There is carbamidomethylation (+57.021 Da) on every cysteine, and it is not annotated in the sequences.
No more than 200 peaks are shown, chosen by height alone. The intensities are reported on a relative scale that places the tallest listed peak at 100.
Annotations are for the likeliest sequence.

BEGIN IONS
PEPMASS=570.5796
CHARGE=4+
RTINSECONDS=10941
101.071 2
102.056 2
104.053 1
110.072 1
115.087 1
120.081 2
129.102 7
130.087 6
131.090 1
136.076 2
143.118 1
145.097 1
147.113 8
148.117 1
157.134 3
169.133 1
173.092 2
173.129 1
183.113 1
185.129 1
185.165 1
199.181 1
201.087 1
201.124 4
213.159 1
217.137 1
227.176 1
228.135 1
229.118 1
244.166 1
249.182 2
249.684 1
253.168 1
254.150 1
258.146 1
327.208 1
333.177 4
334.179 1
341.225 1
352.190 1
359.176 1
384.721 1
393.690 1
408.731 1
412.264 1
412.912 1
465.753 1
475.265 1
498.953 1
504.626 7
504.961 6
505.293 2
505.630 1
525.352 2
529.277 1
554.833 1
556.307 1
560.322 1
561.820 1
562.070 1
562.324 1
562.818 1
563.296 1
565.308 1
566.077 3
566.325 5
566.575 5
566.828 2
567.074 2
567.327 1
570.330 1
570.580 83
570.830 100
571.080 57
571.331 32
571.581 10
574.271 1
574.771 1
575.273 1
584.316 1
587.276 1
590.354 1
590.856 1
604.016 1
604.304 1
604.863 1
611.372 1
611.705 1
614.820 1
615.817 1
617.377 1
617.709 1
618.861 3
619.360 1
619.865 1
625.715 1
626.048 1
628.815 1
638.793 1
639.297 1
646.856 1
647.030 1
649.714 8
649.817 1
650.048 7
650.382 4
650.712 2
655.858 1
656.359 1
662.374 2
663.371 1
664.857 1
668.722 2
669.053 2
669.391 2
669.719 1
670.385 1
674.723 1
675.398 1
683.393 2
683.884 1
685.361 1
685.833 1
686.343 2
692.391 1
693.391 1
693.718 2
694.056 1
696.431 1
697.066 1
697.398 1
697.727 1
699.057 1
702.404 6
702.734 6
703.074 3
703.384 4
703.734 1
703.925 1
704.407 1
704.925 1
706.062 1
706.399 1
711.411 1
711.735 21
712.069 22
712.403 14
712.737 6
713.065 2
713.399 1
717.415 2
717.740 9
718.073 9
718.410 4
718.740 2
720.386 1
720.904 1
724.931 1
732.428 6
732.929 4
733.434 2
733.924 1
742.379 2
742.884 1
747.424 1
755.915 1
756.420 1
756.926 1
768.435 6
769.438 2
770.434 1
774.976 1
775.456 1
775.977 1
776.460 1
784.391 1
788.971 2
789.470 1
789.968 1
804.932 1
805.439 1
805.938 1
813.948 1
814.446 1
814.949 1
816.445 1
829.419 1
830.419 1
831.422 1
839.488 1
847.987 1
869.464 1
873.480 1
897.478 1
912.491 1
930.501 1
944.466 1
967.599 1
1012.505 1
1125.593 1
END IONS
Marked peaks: 147.113 is y1 +K | 333.177 is y3 +GE | 604.304 is y5 +RD | 352.190 is y6(2+) +V | 408.731 is y7(2+) +I | 873.480 is y8 +G | 930.501 is y9 +G | 465.753 is y9(2+) | 504.626 is y14(3+) | 813.948 is y15(2+) +D | 647.030 is y18(3+) +ALQ | 699.057 is y19(3+) +R | 185.129 is b2 +AL | 341.225 is b3 +R | 412.264 is b4 +A | 525.352 is b5 +L | 327.208 is b6(2+) +Q | 768.435 is b7 +D | 384.721 is b7(2+) | 554.833 is b10(2+) +AIR | 618.861 is b11(2+) +Q | 412.912 is b11(3+) | 675.398 is b12(2+) +L | 703.925 is b13(2+) +G | 732.428 is b14(2+) +G | 788.971 is b15(2+) +I | 611.372 is b17(3+) +VR | 649.714 is b18(3+) +D | 668.722 is b19(3+) +G | 711.735 is b20(3+) +E | 129.102 is y1-18 | 130.087 is y1-17 | 258.146 is y2-18 | 587.276 is y5-17 | 685.361 is y6-18 | 686.343 is y6-17 | 912.491 is y9-18 | 655.858 is y12-17(2+) | 747.424 is y14-18(2+) | 805.439 is y15-17(2+) | 869.464 is y16-17(2+) | 157.134 is a2 | 566.077 is parent-18(4+) | 566.325 is parent-17(4+) | 570.580 is parent(4+) | 185.165 is int. IV-28 | 213.159 is int. IV | 228.135 is int. LGG | 101.071 is imm. Q | 102.056 is imm. E | 131.090 is y1-17 iso1 | 148.117 is y1 iso1 | 334.179 is y3 iso1 | 504.961 is y14(3+) iso1 | 505.293 is y14(3+) iso2 | 505.630 is y14(3+) iso3 | 566.575 is parent-17(4+) iso1 | 566.828 is parent-17(4+) iso2 | 567.074 is parent-17(4+) iso3 | 570.830 is parent(4+) iso1 | 571.080 is parent(4+) iso2 | 571.331 is parent(4+) iso3 | 611.705 is b17(3+) iso1 | 619.360 is b11(2+) iso1 | 619.865 is b11(2+) iso2 | 650.048 is b18(3+) iso1 | 650.382 is b18(3+) iso2 | 650.712 is b18(3+) iso3 | 656.359 is y12-17(2+) iso1 | 669.053 is b19(3+) iso1 | 669.391 is b19(3+) iso2 | 712.069 is b20(3+) iso1 | 712.403 is b20(3+) iso2 | 712.737 is b20(3+) iso3 | 732.929 is b14(2+) iso1 | 733.434 is b14(2+) iso2 | 769.438 is b7 iso1 | 789.470 is b15(2+) iso1 | 789.968 is b15(2+) iso2 | 805.938 is y15-17(2+) iso1 | 814.446 is y15(2+) iso1 | 814.949 is y15(2+) iso2
Shortlist:
  ALRALQDAIRQLGGIVRDGEK	0.99
Modifications: none | Calculated monoisotopic mass: 2278.2870 Da | Error: +1.0 ppm | Matched intensity: 77% | Backbone bonds with an ion: 17 of 20 | Taxon: Homo sapiens | Residues whose order the peaks leave open: A1-L2, A8-R10

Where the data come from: The sample under study is from Homo sapiens. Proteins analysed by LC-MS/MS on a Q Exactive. Conditions of this sample: method: Q Exactive, LC-MS/MS. Digested with trypsin. These are HCD spectra.